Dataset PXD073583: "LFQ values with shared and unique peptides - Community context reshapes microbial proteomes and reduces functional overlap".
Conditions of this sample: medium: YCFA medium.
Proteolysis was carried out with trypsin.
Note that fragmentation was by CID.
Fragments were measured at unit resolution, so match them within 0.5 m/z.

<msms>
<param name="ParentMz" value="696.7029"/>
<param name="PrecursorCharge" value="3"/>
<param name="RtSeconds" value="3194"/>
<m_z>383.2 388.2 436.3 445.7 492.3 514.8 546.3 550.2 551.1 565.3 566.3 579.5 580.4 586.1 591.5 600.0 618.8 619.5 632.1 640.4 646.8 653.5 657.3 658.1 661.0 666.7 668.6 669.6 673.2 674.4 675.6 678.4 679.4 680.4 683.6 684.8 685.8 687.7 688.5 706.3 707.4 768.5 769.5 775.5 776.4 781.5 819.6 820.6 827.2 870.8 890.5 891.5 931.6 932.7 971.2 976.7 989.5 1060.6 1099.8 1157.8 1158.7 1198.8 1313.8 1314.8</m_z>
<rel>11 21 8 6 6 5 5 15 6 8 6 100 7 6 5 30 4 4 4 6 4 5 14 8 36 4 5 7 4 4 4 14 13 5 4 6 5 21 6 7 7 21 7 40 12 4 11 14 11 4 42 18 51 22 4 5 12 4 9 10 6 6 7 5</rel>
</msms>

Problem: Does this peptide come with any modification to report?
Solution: No.

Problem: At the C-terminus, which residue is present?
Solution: R (arginine).

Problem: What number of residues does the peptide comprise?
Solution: It contains 19 residues.

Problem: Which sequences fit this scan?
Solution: KIVEQGIYPAVDPLESSSR (0.99)

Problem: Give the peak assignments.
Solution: 388.2 -> y7^2 | 436.3 -> y4 | 514.8 -> b9^2 | 550.2 -> b10^2 | 565.3 -> y5 | 579.5 -> y11^2 | 600.0 -> b11^2 | 657.3 -> b12^2 | 661.0 -> y12^2 | 678.4 -> y6 | 768.5 -> b7 | 769.5 -> b7 13C | 775.5 -> y7 | 776.4 -> y7 13C | 827.2 -> b15^2 | 890.5 -> y8 | 891.5 -> y8 13C | 931.6 -> b8 | 932.7 -> b8 13C | 989.5 -> y9 | 1060.6 -> y10 | 1099.8 -> b10 | 1157.8 -> y11 | 1158.7 -> y11 13C | 1198.8 -> b11 | 1313.8 -> b12 | 1314.8 -> b12 13C